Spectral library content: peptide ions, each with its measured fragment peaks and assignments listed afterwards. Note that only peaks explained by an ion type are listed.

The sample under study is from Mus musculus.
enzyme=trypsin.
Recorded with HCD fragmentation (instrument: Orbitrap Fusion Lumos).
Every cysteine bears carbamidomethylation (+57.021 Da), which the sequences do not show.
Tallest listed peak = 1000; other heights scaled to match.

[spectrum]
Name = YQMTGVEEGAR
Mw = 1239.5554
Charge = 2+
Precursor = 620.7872
mz                   RelativeIntensity    Annotation
949.444              1000                 y9
292.131              440                  b2
818.402              412                  y8
136.076              343                  imm(Y)
717.356              256                  y7
561.266              115                  y5
275.103              105                  b2-NH3
1060.473             101                  y10-NH3
530.248              98                   y10-H2O++
660.336              52                   y6
612.273              51                   precursor-NH3++
931.426              46                   y9-H2O
303.179              38                   y3
175.118              36                   y1
264.133              33                   a2
233.097              23                   internal MT
Reliability: firm, 99%

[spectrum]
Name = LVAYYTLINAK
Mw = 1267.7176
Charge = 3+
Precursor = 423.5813
mz                   RelativeIntensity    Annotation
136.076              1000                 imm(Y)
445.278              747                  y4
558.362              597                  y5
332.194              499                  y3
185.166              422                  a2
284.198              361                  b3
207.113              328                  internal AY-CO
213.161              307                  b2
659.410              214                  y6
804.460              206                  y7-H2O
218.149              187                  y2
147.112              176                  y1
235.108              167                  internal AY
419.268              149                  a4
129.102              148                  y1-H2O
315.168              138                  y3-NH3
447.261              132                  b4
228.134              111                  internal IN
199.180              86                   internal LI-CO
398.173              86                   internal AYY
130.086              85                   y1-NH3
215.139              83                   internal TL
341.221              78                   internal LIN
822.482              77                   y7
227.176              75                   internal LI
187.144              71                   internal TL-CO
299.172              69                   internal INA
143.118              61                   internal VA-CO
967.527              56                   y8-H2O
171.113              53                   internal VA
402.729              49                   y7-H2O++
Reliability: firm, 99%

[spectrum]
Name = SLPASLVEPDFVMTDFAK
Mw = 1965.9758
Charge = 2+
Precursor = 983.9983
mz                   RelativeIntensity    Annotation
1170.556             1000                 y10
1299.596             560                  y11
1398.665             527                  y12
883.941              436                  y16++
369.214              184                  b4
1598.778             159                  y14
468.284              142                  internal PASLV
597.323              139                  internal PASLVE
1511.764             135                  y13
551.315              121                  b6-H2O
1281.584             117                  y11-H2O
256.130              112                  internal PAS
874.931              109                  y16-H2O++
351.204              99                   b4-H2O
958.475              77                   y8
238.118              69                   internal PAS-H2O
173.128              66                   a2
712.341              66                   y6
169.097              64                   internal PA
341.219              58                   a4
650.391              58                   b7-H2O
569.337              50                   b6
141.102              48                   internal PA-CO
779.438              46                   b8-H2O
438.230              45                   b5-H2O
201.124              43                   b2
365.218              41                   y3
581.292              39                   y5
480.248              38                   y4
668.396              35                   b7
797.445              33                   b8
456.244              32                   b5
229.118              31                   internal VE
298.175              28                   b3
300.191              27                   internal SLV
Reliability: firm, 99%

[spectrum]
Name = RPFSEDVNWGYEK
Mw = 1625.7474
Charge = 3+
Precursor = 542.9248
mz                   RelativeIntensity    Annotation
732.333              1000                 b6
796.363              400                  y6
496.242              356                  y4
682.321              331                  y5
831.405              221                  b7
945.446              217                  b8
537.250              205                  precursor-NH3+++
159.092              181                  imm(W)
779.338              177                  y6-NH3
617.307              138                  b5
254.162              128                  b2
401.231              92                   b3
147.113              88                   y1
714.322              78                   b6-H2O
488.265              75                   b4
366.671              69                   b6++
439.219              68                   y3
333.151              68                   y5-NH3++
276.156              58                   y2
129.103              45                   y1-H2O
130.087              44                   y1-NH3
136.077              44                   imm(Y)
258.146              43                   y2-H2O
895.433              41                   y7
120.081              40                   imm(F)
273.137              40                   internal NW-CO
878.408              39                   y7-NH3
470.252              38                   b4-H2O
993.437              33                   y8-NH3
358.153              29                   b6-NH3++
928.422              28                   b8-NH3
479.180              28                   internal FSED
301.129              27                   internal NW
586.264              27                   b10-NH3++
927.428              24                   b8-H2O
300.153              23                   b5-H2O++
193.097              23                   internal GY-CO
332.108              23                   internal SED
589.313              23                   a5
221.091              22                   internal GY
Reliability: firm, 99%